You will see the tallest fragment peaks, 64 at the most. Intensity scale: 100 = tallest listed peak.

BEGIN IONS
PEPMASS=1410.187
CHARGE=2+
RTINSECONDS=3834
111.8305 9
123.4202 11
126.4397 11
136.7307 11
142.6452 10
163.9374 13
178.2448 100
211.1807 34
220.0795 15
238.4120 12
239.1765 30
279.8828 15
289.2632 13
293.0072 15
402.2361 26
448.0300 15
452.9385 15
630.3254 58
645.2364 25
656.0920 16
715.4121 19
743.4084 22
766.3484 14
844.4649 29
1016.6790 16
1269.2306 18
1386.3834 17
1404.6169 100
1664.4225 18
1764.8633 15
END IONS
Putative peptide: [Delta:H(2)C(2)]-LVYGGGGITPDIFVPEDTSDVTSYYK
ID confidence: weak, 40%
Peak assignments: 211.1807 [a2], 239.1765 [b2], 402.2361 [b3], 630.3254 [b7], 645.2364 [internal-PEDTSD], 715.4121 [a8], 743.4084 [b8], 844.4649 [b9], 1404.6169 [y12]

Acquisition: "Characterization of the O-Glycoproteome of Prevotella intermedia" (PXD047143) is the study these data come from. Sample: Prevotella intermedia ATCC 25611 = DSM 20706. Sample details: strain: ATCC 25611. enzyme=trypsin. Instrument: Orbitrap Fusion Lumos.